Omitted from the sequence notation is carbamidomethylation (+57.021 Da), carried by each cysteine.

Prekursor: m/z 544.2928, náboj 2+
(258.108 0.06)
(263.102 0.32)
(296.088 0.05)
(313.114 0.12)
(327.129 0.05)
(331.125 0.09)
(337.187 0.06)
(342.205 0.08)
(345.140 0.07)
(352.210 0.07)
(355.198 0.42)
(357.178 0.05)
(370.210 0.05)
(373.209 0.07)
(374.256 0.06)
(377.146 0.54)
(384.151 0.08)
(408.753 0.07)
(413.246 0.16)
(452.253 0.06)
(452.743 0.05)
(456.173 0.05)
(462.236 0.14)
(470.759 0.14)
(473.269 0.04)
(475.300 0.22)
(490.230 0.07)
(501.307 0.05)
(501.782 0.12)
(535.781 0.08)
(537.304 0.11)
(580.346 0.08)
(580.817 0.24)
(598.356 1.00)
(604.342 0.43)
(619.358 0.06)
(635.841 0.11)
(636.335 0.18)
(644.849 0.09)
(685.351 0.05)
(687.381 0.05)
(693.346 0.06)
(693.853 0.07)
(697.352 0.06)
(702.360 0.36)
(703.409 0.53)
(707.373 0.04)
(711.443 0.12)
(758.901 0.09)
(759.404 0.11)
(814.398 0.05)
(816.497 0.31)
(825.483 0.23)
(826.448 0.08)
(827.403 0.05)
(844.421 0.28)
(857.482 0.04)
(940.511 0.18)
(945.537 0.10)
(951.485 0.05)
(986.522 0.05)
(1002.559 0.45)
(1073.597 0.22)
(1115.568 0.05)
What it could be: {"FDNLPKEPK": "99%"}
Monoisotopic mass: 1086.5710 Da
Precursor mass error: +0.1 ppm
Intensity explained: 42%
Neutral mass: 1086.571 Da
Termini: one end was not made by the enzyme
Order not fixed by the main ion series: P8-K9
Fragment matches: 263.102 b2, 355.198 y3-H2O, 373.209 y3, 377.146 b3, 413.246 y7++, 452.253 int PKEP, 462.236 b8-H2O++, 470.759 y8++, 490.230 b4, 501.307 y4, 535.781 precursor-NH3++, 580.346 y5-H2O, 598.356 y5, 711.443 y6, 825.483 y7, 844.421 b7, 940.511 y8

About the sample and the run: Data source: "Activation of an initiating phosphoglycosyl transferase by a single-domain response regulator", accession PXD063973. The sample is from Myxococcus xanthus DK 1622. Sample conditions: strain: DK1622 background; material: cells. Digestion: trypsin. Recorded with HCD fragmentation (instrument: Orbitrap Exploris 480).